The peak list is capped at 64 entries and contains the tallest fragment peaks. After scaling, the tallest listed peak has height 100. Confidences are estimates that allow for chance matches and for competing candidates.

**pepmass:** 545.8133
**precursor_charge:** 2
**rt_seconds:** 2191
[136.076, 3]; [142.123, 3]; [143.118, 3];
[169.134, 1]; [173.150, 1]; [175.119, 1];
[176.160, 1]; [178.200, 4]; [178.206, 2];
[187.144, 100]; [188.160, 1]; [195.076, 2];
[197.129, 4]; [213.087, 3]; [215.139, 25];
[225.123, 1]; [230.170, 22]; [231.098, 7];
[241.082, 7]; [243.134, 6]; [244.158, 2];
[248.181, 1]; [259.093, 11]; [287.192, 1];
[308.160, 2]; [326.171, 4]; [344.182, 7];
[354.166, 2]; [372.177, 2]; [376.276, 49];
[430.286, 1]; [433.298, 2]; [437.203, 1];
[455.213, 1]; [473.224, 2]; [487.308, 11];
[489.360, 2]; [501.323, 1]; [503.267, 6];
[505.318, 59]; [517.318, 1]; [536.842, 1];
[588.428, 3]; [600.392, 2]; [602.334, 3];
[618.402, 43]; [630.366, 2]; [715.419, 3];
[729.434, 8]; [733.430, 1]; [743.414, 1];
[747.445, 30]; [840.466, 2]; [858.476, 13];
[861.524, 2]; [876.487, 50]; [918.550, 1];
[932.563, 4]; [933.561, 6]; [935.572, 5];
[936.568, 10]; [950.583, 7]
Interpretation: TIEELEK[TMT6plex]
Chance of being right: 0.99
Other contenders: none in contention
PTMs: a TMT 6/10/11-plex tag on K7; Elemental formula: C45[13C]4H84N9[15N]O17; Precursor mass error: +0.0 ppm; Explained intensity: 82%; Observed mass: 1089.612 Da; Order not fixed by the main ion series: T1-I2
Fragment ions:
376.276: y1
505.318: y2
618.402: y3
747.445: y4
876.487: y5
215.139: b2
344.182: b3
473.224: b4
487.308: y2-H2O
600.392: y3-H2O
729.434: y4-H2O
858.476: y5-H2O
197.129: b2-H2O
326.171: b3-H2O
455.213: b4-H2O
187.144: a2
225.123: int(IE-H2O)
231.098: int(EE-CO)
241.082: int(EE-H2O)
243.134: int(IE)
259.093: int(EE)
354.166: int(IEE-H2O)
372.177: int(IEE)
230.170: whole tag

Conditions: The biological source of the sample is Mus musculus. Sample conditions: run type: fraction series; material: liver; genotype: Hlcs floxed; time: 24 h fasted; tmt mix: eGFP-injected control and iCre-injected Hlcs liver knockout; fraction: 3. The digesting enzyme was trypsin. MS instrument: Orbitrap Fusion Lumos | fragmentation: HCD.